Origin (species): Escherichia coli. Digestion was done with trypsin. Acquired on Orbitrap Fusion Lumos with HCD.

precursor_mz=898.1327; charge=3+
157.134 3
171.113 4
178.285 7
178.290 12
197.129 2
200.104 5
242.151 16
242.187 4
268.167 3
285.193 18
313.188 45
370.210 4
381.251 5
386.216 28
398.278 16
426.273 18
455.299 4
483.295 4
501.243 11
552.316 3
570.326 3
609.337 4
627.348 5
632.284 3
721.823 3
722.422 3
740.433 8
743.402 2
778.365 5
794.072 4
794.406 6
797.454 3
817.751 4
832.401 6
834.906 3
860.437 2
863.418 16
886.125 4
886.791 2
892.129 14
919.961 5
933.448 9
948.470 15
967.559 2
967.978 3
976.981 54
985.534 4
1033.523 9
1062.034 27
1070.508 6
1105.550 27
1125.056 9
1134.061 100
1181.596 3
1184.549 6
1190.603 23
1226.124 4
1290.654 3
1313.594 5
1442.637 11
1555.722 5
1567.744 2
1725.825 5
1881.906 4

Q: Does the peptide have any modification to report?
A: The answer is yes: deamidation on N24.

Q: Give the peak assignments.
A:
386.216 y4
501.243 y5
632.284 y6
832.401 y8
933.448 y9
1070.508 y10
1184.549 y11
1313.594 y12
1442.637 y13
721.823 y13^2
1555.722 y14
778.365 y14^2
834.906 y15^2
1725.825 y16
863.418 y16^2
919.961 y17^2
948.470 y18^2
976.981 y19^2
1033.523 y20^2
1062.034 y21^2
1105.550 y22^2
1134.061 y23^2
1190.603 y24^2
1226.124 y25^2
817.751 y25^3
860.437 y27^3
171.113 b2
242.151 b3
313.188 b4
426.273 b5
483.295 b6
570.326 b7
627.348 b8
740.433 b9
797.454 b10
967.559 b12
967.978 y19-H2O^2
1125.056 y23-H2O^2
1181.596 y24-H2O^2
552.316 b7-H2O
609.337 b8-H2O
722.422 b9-H2O
285.193 a4
398.278 a5
455.299 a6
892.129 precursor-H2O^3
200.104 GAA internal

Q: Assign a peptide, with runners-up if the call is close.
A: IGAAIGSGIGGLGLIEENHTSLMN[Deamidated]GGPR [0.99]